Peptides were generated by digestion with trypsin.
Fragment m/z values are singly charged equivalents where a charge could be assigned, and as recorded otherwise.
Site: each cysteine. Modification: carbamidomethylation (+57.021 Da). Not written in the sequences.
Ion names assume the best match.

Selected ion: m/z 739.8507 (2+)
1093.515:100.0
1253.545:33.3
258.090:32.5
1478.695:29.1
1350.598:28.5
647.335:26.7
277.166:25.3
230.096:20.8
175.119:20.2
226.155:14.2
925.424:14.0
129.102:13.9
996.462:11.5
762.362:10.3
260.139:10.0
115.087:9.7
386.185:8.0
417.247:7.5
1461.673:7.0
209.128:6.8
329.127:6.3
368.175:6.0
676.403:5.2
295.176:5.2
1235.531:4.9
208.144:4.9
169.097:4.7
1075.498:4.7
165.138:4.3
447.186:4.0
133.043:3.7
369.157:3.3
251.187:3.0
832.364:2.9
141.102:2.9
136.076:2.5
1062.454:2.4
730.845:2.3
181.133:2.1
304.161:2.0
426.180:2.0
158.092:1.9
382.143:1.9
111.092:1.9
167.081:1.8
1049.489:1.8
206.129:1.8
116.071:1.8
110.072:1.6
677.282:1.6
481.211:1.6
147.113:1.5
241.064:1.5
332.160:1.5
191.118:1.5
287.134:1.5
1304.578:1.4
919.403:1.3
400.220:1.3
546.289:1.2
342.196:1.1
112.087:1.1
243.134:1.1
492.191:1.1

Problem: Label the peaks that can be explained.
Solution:
- 175.119: y1 +R
- 304.161: y2 +E
- 417.247: y3 +L
- 546.289: y4 +E
- 647.335: y5 +T
- 762.362: y6 +D
- 925.424: y7 +Y
- 996.462: y8 +A
- 1093.515: y9 +P
- 1253.545: y10 +C
- 1350.598: y11 +P
- 226.155: b2 +KP
- 386.185: b3 +C
- 832.364: b7
- 1062.454: b9 +TE
- 1304.578: b11 +LE
- 158.092: y1-NH3
- 287.134: y2-NH3
- 400.220: y3-NH3
- 1075.498: y9-H2O
- 1235.531: y10-H2O
- 208.144: b2-H2O
- 209.128: b2-NH3
- 368.175: b3-H2O
- 369.157: b3-NH3
- 730.845: prec-H2O^2
- 1478.695: prec
- 141.102: PA-CO internal
- 169.097: PA internal
- 230.096: PC-CO internal
- 243.134: EL internal
- 258.090: PC internal
- 329.127: CPA internal
- 332.160: PAY internal
- 426.180: PCPA internal
- 447.186: PAYD internal
- 492.191: CPAY internal
- 112.087: imm. R-NH3
- 133.043: imm. C(cam)
- 136.076: imm. Y

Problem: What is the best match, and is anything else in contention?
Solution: KPCPAYDTELER - 99%

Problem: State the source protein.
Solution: acid phosphatase (SFRICE_004004, A0A2H1V4F9, Spodoptera frugiperda), residues 144 to 155 (other genes whose proteins hold it: 1).

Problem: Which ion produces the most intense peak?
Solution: m/z 1093.515 is due to y9, that is, the last 9 residues (PAYDTELER), charge 1+.